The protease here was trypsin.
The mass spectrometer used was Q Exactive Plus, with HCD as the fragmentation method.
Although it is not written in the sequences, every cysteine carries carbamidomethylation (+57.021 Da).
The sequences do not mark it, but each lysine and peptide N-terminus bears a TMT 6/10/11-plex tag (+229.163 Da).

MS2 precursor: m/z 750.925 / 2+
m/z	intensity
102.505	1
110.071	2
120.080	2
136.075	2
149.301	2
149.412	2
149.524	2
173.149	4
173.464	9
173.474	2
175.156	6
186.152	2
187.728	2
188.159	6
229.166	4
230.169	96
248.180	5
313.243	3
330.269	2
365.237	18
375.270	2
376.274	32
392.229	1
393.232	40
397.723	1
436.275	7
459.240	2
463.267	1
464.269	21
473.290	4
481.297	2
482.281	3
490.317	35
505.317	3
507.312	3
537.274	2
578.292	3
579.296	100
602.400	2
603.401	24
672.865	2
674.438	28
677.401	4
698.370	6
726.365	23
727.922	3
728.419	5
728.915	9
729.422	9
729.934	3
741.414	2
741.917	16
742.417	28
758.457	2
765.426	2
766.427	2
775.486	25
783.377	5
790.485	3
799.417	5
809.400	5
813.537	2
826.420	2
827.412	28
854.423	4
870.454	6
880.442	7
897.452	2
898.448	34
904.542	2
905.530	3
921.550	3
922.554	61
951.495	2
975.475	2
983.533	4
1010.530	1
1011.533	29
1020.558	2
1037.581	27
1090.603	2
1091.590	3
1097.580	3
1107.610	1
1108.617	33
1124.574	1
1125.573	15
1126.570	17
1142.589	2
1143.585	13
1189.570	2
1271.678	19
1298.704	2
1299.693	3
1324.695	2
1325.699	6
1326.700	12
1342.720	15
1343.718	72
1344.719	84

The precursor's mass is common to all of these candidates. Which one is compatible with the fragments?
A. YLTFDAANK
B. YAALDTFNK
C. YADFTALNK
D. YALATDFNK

Chosen: C (YADFTALNK). b and y ions matched in the spectrum: 6 for A, 8 for B, 16 for C and 8 for D.

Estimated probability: 0.99
Assignments:
120.08: F immonium
136.08: Y immonium
230.17: intact tag
365.24: a1
376.27: y1
393.23: b1
436.28: a2
464.27: b2
473.29: y2-NH3
490.32: y2
579.30: b3
603.40: y3
674.44: y4
698.37: a4
726.37: b4
741.92: precursor-H2O++
742.42: precursor-NH3++
758.46: y5-NH3
775.49: y5
799.42: a5
809.40: b5-H2O
827.41: b5
870.45: a6
880.44: b6-H2O
898.45: b6
904.54: y6-H2O
905.53: y6-NH3
922.55: y6
983.53: a7
1011.53: b7
1020.56: y7-NH3
1037.58: y7
1090.60: y8-H2O
1091.59: y8-NH3
1097.58: a8
1108.62: y8
1125.57: b8
1126.57: b8 iso1